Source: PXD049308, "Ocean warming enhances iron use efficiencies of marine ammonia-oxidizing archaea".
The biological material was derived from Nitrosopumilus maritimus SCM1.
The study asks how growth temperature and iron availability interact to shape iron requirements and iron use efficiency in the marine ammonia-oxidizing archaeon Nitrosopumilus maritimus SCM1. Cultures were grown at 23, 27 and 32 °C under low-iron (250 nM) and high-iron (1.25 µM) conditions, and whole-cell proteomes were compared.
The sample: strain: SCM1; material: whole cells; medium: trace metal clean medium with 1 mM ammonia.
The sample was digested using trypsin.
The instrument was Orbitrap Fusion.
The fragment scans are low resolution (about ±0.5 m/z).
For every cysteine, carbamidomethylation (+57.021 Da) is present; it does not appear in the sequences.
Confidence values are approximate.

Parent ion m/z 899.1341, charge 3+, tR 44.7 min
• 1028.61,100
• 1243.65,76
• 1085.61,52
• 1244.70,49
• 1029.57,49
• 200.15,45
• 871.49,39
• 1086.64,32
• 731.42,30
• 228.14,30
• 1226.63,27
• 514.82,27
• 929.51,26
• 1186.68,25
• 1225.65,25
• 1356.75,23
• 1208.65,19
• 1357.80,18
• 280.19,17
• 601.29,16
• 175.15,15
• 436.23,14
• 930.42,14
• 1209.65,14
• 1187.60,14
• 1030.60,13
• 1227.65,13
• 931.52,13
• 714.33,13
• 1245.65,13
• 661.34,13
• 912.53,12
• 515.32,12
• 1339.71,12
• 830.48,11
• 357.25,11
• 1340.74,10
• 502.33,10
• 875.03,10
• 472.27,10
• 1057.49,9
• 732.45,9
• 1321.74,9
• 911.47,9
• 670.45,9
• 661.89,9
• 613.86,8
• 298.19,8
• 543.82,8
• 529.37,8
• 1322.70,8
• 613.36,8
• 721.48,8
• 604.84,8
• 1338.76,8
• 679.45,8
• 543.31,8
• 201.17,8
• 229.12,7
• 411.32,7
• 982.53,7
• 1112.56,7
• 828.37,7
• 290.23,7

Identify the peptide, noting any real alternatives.
* NIEDELNTPVTIIGTGPTVNDVIDR, very high

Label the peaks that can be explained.
175.15 → y1
200.15 → a2
228.14 → b2
290.23 → y2
357.25 → b3
472.27 → b4
502.33 → y4
514.82 → y9^2+
543.31 → y10^2+
601.29 → b5
613.36 → y12-H2O^2+
661.34 → b12-H2O^2+
714.33 → b6
731.42 → y6
732.45 → y6 M+1
828.37 → b7
830.48 → y7
911.47 → b8-H2O
912.53 → b8-NH3
929.51 → b8
930.42 → b8 M+1
931.52 → y8
982.53 → y19-H2O^2+
1028.61 → y9
1029.57 → y9 M+1
1085.61 → y10
1086.64 → y10 M+1
1112.56 → y21^2+
1186.68 → y11
1187.60 → y11 M+1
1208.65 → b11-H2O
1225.65 → y12-H2O or y23-H2O^2+
1226.63 → b11
1227.65 → b11 M+1
1243.65 → y12
1244.70 → y12 M+1
1321.74 → b12-H2O
1338.76 → y13-H2O
1339.71 → b12
1340.74 → b12 M+1
1356.75 → y13
1357.80 → y13 M+1

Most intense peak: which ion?
m/z 1028.61 is identified as y9, representing the last 9 residues (PTVNDVIDR), charge 1+.

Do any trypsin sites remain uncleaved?
Missed cleavages: none.